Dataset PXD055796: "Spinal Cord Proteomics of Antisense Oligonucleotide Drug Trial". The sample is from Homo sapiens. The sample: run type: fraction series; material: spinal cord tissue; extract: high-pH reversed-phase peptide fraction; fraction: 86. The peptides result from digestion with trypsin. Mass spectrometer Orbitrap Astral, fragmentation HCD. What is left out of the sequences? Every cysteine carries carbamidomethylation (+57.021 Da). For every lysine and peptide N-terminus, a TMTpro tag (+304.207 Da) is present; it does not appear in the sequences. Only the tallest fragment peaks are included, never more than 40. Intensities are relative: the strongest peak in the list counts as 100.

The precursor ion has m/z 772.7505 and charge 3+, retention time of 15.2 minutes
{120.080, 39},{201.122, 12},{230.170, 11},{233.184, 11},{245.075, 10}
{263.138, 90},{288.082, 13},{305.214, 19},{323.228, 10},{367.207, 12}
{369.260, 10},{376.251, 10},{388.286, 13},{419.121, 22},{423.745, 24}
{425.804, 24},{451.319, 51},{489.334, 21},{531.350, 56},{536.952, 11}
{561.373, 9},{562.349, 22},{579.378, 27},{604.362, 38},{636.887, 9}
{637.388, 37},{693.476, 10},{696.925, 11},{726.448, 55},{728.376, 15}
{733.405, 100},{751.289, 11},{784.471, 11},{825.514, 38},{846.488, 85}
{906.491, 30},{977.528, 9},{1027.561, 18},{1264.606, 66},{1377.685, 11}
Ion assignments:
- y(2) +PF, 263.138
- b(1)++ +K, 369.260
- b(2)++ +I, 425.804
- b(4)++ +PN, 531.350
- b(6)++ +PD, 637.388
- b(10)++, 906.491
- b(12)++ +LE, 1027.561
- int(PDFFED), 751.289
- F immonium, 120.080
- whole tag, 305.214
Putative peptide: KIPNPDFFEDLEPF
ID confidence: 99%
Modified residues: only the fixed ones; Calculated mass: 2315.2335 Da; Precursor error: -1.6 ppm; Share of listed intensity explained: 31%; Backbone bonds with an ion: 6 of 13; Source protein: Calnexin (CANX, P27824); Location: 401-414; Species: Homo sapiens; Observed mass: 2315.230 Da; Peptide ends: one end was not made by the enzyme